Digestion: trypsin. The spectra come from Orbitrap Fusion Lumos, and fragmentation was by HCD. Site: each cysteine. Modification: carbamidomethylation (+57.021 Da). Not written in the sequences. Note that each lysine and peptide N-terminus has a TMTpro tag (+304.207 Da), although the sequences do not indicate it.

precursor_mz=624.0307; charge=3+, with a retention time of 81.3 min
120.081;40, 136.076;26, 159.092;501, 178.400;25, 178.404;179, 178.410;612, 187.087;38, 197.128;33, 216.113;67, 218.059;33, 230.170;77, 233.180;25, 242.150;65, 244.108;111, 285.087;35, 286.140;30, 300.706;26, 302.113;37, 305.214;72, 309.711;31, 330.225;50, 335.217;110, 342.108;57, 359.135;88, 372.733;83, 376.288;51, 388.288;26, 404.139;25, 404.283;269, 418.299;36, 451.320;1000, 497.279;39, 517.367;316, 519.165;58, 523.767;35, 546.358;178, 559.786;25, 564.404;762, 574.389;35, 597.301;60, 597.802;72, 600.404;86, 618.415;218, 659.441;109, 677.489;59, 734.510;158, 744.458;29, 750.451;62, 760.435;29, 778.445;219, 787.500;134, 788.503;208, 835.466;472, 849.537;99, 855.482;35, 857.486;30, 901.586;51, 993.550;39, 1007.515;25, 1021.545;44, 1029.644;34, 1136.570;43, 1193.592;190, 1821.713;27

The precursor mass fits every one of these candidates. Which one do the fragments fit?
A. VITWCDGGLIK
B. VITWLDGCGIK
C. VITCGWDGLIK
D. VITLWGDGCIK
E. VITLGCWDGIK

VITCGWDGLIK, listed as C. Tally of matched b and y ions: 9 for A, 5 for B, 13 for C, 5 for D and 5 for E.

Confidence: secure
Assigned peaks: 451.320: y1, 564.404: y2, 159.092: imm W, 835.466: b5, 517.367: b2, 404.283: b1, 778.445: b4, 618.415: b3, 1193.592: b8, 734.510: y4, 244.108: int GW, 849.537: y5, 359.135: int GWD, 600.404: b3-H2O, 305.214: cleaved tag, 216.113: int GW-CO, 750.451: a4, 677.489: y3, 519.165: int CGWD, 376.288: a1, 1021.545: b6, 1136.570: b7, 993.550: a6, 302.113: int WD, 218.059: int CG, 286.140: int DGL, 760.435: b4-H2O, 404.139: int CGW